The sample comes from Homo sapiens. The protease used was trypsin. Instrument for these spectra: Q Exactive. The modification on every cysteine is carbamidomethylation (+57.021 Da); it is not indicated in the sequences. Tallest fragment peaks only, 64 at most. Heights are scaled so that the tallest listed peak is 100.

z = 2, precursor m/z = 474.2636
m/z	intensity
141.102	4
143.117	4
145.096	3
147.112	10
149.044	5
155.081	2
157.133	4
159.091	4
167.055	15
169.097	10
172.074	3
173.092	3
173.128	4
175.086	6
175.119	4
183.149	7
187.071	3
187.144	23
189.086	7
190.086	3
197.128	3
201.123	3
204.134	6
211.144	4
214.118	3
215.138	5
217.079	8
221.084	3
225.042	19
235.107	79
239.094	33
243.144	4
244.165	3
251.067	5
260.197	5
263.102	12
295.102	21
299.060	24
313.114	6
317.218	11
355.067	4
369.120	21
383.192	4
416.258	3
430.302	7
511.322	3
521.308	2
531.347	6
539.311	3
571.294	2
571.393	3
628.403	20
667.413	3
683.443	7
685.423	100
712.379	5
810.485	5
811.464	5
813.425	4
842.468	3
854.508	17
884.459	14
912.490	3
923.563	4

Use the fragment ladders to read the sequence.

The precursor is at m/z 474.2636, its charge is 2+, and its neutral mass is 946.513 Da.

y fragments, read from the C-terminus, starting with one water and one proton (19.018):
y1 147.112: +128.094 = K
y2 260.197: +113.085 = L/I
y3 317.218: +57.021 = G
y4 430.302: +113.084 = L/I
y5 531.347: +101.045 = T
y6 628.403: +97.056 = P
y7 685.423: +57.020 = G
Mass difference, last y ion to MH+: 262.10 = a gap that could be D + F, or M + M

These singly charged ions give only part of the sequence: [262.10]GPTLGLK. Read L as L or I.

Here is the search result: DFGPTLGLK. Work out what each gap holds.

- DF: calculated 262.095, observed 262.10
Whole peptide: calculated 946.512 Da, measured 946.513.

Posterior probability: 0.99
Interpreted peaks:
147.112 → y1
260.197 → y2
317.218 → y3
430.302 → y4
531.347 → y5
628.403 → y6
685.423 → y7
263.102 → b2
667.413 → y7-H2O
235.107 → a2